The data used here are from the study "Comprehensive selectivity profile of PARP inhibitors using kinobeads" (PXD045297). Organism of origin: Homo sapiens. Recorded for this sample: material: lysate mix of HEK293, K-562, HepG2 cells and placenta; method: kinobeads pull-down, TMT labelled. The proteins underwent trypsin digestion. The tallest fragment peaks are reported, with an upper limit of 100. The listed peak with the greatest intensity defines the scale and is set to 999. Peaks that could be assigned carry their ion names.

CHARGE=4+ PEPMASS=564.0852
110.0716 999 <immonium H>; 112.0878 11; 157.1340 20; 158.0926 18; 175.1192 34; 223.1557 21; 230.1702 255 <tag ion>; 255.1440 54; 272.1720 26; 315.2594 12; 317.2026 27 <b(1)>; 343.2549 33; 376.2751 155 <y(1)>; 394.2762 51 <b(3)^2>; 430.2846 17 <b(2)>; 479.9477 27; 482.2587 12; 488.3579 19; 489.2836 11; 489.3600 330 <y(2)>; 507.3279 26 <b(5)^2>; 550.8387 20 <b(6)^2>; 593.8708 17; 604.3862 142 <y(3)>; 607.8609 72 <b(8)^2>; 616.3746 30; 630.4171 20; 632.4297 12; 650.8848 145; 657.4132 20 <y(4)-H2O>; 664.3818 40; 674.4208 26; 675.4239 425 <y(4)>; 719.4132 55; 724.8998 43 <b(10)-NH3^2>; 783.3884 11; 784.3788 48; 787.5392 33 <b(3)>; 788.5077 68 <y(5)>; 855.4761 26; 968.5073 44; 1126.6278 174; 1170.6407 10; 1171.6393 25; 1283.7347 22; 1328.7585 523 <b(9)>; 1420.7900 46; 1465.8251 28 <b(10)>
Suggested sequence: [TMT6plex]-SLK[TMT6plex]PESGGNHIADLK[TMT6plex]
ID confidence: 99%
Elemental formula: C91[13C]12H172N23[15N]3O29
Monoisotopic mass: 2252.3097 Da
Intensity explained: 76%
Bond coverage: 12 of 14
From protein: Tyrosine-protein kinase JAK1 (JAK1, P23458)
Protein positions: 909-923
Order taken from the database: P4-E5